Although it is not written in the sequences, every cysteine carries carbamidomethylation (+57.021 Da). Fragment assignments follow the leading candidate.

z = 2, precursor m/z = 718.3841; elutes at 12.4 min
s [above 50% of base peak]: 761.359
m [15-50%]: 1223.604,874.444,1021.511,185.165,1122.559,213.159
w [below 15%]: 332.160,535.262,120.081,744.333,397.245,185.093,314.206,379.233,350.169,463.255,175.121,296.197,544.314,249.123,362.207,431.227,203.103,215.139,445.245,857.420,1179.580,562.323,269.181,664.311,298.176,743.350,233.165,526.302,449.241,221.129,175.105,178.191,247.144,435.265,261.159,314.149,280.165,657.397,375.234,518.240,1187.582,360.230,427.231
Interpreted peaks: 175.121 y1, 375.234 y3, 535.262 y4, 664.311 y5, 761.359 y6, 874.444 y7, 1021.511 y8, 1122.559 y9, 1223.604 y10, 213.159 b2, 314.206 b3, 562.323 b5, 518.240 y4-NH3, 743.350 y6-H2O, 744.333 y6-NH3, 857.420 y7-NH3, 296.197 b3-H2O, 397.245 b4-H2O, 544.314 b5-H2O, 657.397 b6-H2O, 185.165 a2, 185.093 int TT-H2O, 203.103 int TT, 215.139 int IT, 221.129 int TF-CO, 233.165 int FL-CO, 249.123 int TF, 261.159 int FL, 332.160 int TTF-H2O, 350.169 int TTF, 362.207 int TFL, 463.255 int ITTF, 120.081 imm(F)
Peptide call: VITTFLPECSLR (0.99)
PTMs: only the fixed ones | Formula: C64H106N16O19S | Calculated mass: 1434.7541 Da | Precursor mass error: -0.3 ppm | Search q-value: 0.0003

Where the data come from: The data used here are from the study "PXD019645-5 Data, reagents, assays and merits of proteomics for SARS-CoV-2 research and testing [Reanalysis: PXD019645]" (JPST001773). Proteolytic enzyme: trypsin. Source instrument: Orbitrap Fusion Lumos.